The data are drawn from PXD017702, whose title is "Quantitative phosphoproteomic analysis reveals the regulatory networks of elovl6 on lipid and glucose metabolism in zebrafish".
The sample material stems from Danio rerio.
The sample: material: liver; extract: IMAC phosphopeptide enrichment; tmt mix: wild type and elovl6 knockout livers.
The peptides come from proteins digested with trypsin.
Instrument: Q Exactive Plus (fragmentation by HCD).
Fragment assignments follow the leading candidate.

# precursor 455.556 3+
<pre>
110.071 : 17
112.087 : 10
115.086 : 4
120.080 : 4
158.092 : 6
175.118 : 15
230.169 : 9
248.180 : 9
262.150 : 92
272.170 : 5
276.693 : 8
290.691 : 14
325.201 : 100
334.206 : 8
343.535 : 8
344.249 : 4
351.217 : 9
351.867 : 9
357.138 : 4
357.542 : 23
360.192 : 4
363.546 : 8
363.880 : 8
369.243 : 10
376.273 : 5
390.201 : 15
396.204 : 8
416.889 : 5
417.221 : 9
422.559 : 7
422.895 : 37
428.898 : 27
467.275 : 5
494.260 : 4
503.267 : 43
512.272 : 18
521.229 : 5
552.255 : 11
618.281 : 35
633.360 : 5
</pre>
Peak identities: [(175.12, "y1"), (262.15, "y2"), (521.23, "y5"), (618.28, "y6"), (290.69, "b3++"), (552.26, "b8++"), (158.09, "y1-NH3"), (325.20, "b4-H3PO4++"), (503.27, "b8-H3PO4++"), (422.90, "precursor-H3PO4+++"), (357.14, "int. PSGD"), (112.09, "Imm-R-NH3"), (230.17, "intact tag")]
Interpretation: (tmt)-RPPS(ph)PSGDSR (99%)
Elemental formula: C50[13C]4H91N17[15N]O21P; Calculated mass: 1363.6448 Da; Cleavages seen: 5 of 9; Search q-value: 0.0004; Source protein: Tight junction protein ZO-2b isoform X1 (tjp2b, A0AB32U188); Location: 176-185; Taxon: Danio rerio